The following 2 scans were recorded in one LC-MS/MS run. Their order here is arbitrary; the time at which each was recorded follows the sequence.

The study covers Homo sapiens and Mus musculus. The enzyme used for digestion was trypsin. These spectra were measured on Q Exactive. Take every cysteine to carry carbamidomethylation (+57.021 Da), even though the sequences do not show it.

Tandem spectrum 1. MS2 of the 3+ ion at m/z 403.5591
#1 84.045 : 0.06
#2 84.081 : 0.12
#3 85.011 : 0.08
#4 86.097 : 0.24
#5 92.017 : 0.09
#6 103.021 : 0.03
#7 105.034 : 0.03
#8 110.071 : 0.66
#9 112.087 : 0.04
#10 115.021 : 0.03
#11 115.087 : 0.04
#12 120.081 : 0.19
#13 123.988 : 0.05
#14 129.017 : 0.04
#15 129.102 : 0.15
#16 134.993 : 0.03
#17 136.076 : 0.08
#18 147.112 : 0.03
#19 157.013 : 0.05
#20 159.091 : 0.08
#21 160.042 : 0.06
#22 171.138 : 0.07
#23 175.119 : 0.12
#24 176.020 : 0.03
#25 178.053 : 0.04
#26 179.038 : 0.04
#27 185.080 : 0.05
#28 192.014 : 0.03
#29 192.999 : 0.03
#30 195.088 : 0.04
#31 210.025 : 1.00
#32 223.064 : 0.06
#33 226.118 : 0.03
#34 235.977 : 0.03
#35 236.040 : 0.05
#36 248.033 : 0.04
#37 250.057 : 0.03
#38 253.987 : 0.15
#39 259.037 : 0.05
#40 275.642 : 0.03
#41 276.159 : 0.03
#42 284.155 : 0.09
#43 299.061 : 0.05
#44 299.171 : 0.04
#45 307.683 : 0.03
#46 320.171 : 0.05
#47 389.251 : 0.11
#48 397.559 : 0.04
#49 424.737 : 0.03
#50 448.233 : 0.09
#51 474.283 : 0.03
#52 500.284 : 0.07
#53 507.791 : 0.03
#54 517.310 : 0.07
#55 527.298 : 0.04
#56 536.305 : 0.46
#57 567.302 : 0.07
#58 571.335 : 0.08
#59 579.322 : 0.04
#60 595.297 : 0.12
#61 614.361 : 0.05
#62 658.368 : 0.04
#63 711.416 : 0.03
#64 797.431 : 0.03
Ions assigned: 110.07 is Imm-H; 536.31 is y9^2; 86.10 is Imm-L/I; 175.12 is y1; 571.34 is y4; 159.09 is Imm-W; 195.09 is b2; 112.09 is Imm-R-NH3; 658.37 is y5; 397.56 is precursor-H2O^3; 527.30 is y9-H2O^2; 507.79 is y8^2; 424.74 is b8^2; 474.28 is y3; 276.16 is b5^2
Assignment: HGSIRSPLWR (prob. 99%)
RT: 72.6 min

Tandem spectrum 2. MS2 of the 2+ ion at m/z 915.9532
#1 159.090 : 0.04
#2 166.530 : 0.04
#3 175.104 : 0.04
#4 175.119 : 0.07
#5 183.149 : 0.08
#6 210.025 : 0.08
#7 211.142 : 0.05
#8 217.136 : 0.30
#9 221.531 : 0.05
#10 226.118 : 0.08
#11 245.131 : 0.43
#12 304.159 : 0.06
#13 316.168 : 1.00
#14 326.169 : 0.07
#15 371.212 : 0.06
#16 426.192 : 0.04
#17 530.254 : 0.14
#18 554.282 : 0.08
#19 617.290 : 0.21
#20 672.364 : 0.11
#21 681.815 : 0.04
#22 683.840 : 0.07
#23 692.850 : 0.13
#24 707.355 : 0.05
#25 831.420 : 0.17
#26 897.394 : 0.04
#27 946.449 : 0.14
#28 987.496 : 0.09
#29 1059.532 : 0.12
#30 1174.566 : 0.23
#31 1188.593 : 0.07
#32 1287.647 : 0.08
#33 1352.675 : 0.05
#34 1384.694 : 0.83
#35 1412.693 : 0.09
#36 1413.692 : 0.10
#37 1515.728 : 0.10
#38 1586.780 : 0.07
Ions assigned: 316.17 is b3; 1384.69 is y12; 245.13 is b2; 217.14 is a2; 1174.57 is y10; 617.29 is y5; 831.42 is y7; 946.45 is y8; 530.25 is y4; 692.85 is y12^2; 1059.53 is y9; 1515.73 is y13; 554.28 is int PIDLD; 183.15 is int PI-CO; 1287.65 is y11; 175.12 is y1; 1586.78 is y14; 326.17 is int PID; 683.84 is y12-H2O^2; 304.16 is y2; 211.14 is int PI
Assignment: MLAMPIDLDTLSPEER (prob. 99%)
RT: 134.1 min